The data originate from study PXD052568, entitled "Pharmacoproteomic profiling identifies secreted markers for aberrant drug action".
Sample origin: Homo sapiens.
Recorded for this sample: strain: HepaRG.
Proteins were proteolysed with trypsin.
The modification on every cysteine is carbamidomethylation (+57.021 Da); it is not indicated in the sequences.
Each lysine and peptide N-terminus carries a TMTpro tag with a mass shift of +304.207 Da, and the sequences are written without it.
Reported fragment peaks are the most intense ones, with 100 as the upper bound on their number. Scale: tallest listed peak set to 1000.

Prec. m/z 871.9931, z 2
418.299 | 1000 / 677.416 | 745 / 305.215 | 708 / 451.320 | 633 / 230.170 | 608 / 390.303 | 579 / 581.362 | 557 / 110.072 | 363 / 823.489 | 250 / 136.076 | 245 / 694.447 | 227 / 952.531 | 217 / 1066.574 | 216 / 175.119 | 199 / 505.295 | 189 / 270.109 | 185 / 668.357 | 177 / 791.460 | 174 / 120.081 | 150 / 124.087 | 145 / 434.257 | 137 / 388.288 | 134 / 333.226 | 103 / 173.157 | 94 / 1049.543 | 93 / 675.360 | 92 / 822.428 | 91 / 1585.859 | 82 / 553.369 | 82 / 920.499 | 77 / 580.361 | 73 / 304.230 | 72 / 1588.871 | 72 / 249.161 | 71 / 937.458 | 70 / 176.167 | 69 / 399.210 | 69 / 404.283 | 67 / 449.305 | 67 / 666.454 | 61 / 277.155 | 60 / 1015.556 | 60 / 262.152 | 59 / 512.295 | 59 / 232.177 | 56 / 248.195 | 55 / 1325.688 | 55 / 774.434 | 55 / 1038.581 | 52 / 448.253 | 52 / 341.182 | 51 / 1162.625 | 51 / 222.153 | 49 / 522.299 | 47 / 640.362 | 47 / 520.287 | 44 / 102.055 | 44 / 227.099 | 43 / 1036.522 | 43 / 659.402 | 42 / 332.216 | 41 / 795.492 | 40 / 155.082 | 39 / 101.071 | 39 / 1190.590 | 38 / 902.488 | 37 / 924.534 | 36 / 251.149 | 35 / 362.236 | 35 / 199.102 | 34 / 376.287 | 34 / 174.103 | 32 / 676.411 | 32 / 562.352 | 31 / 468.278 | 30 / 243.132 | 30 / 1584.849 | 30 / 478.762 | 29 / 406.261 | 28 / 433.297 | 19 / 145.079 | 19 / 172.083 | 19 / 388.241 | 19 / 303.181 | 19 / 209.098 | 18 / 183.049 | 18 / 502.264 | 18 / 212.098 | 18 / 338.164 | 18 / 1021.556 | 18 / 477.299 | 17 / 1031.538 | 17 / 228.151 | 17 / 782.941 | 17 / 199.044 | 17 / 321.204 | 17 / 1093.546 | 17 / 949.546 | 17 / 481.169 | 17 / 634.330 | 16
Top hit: IYLEENPEK
Match confidence: 0.99
Molecular formula: C67[13C]14H129N13[15N]4O24; Calculated monoisotopic mass: 1741.9747 Da; Mass error: -1.8 ppm; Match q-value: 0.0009; From protein: Rho guanine nucleotide exchange factor 12 (ARHGEF12, Q9NZN5); Precursor neutral mass: 1741.972 Da
Peaks accounted for: 451.320 y1, 580.361 y2, 677.416 y3, 791.460 y4, 920.499 y5, 1049.543 y6, 1162.625 y7, 1325.688 y8, 418.299 b1, 581.362 b2, 694.447 b3, 823.489 b4, 952.531 b5, 1066.574 b6, 562.352 y2-H2O, 659.402 y3-H2O, 774.434 y4-NH3, 902.488 y5-H2O, 1031.538 y6-H2O, 390.303 a1, 553.369 a2, 666.454 a3, 795.492 a4, 924.534 a5, 1038.581 a6, 243.132 internal-LE, 249.161 internal-YL-CO, 277.155 internal-YL, 102.055 imm E, 136.076 imm Y, 305.215 whole tag